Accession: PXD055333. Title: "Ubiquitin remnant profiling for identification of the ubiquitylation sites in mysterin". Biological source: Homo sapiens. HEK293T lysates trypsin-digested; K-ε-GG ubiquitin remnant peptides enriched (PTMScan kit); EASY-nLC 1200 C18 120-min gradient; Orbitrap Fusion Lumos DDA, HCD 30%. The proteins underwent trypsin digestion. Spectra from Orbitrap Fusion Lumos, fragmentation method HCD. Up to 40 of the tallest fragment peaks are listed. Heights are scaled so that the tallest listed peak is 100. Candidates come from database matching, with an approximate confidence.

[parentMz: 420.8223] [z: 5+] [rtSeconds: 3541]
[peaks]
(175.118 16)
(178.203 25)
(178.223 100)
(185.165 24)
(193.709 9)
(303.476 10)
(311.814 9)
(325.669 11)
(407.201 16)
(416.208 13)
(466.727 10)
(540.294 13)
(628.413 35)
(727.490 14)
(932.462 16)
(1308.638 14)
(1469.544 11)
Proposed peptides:
* K(gg)FIC(cam)HVVGITYQHIDR - 90%
Mods: a diglycine remnant of ubiquitin on K1 and carbamidomethylation on C4 | Monoisotopic mass: 2099.0735 Da | Error: +0.8 ppm | Matched intensity: 27% | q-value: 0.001 | Protein match: Eukaryotic translation initiation factor 3 subunit K (EIF3K, Q9UBQ5) | Protein positions: 140-155 | Protein's organism: Homo sapiens | Precursor neutral mass: 2099.075 Da
Annotation: 932.46 = y7, 407.20 = y6-H2O++, 175.12 = y1, 416.21 = y6++, 540.29 = y4, 325.67 = y5-H2O++, 466.73 = y7++